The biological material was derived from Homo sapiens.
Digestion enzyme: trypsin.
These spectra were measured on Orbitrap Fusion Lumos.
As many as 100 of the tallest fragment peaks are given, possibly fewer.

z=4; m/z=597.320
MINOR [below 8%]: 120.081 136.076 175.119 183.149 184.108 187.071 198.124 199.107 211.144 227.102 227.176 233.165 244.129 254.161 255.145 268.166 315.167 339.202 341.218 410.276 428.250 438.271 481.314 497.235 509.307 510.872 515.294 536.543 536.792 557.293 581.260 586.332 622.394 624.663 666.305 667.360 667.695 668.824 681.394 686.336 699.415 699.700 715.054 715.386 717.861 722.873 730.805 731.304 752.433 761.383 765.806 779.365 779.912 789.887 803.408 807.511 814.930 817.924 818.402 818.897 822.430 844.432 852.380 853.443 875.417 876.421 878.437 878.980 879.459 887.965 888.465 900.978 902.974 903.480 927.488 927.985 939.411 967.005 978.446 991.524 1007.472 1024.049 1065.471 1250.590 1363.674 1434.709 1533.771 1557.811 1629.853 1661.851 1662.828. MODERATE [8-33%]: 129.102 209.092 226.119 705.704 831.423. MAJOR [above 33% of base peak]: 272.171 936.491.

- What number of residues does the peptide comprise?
  Residue count: 21.

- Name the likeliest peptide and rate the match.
  DKPLGAVALK(cam)SYEEELAKDPR (fairly confident, 85%) / other (doubtful, 15%)

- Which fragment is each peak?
  y1 +R = 175.119, y2 +P = 272.171, y4 +KD = 515.294, y5 +A = 586.332, y6 +L = 699.415, y11(2+) = 668.824, y12(2+) +K(cam) = 761.383, y13(2+) +L = 817.924, y14(2+) +A = 853.443, y15(2+) +V = 902.974, y17(2+) +GA = 967.005, y19(3+) +PL = 715.054, y19(4+) = 536.543, b2 +DK = 244.129, b7 = 681.394, b8 +A = 752.433, b13(2+) = 715.386, b14(2+) +E = 779.912, b15(2+) +E = 844.432, b16(2+) +L = 900.978, b17(2+) +A = 936.491, b17(3+) = 624.663, b18(3+) +K = 667.360, b19(3+) +D = 705.704, y2-H2O = 254.161, y2-NH3 = 255.145, b2-H2O = 226.119, b2-NH3 = 227.102, b17-H2O(2+) = 927.488, b17-NH3(2+) = 927.985, int PL-CO = 183.149, int PL = 211.144, int PLG = 268.166, int AKD = 315.167, int PLGA = 339.202, int LGAV = 341.218, int LAKD = 428.250, int PLGAV = 438.271, int PLGAVA = 509.307, imm(Y) = 136.076, y19(4+) M+1 = 536.792, b18(3+) M+1 = 667.695, y15(2+) M+1 = 903.480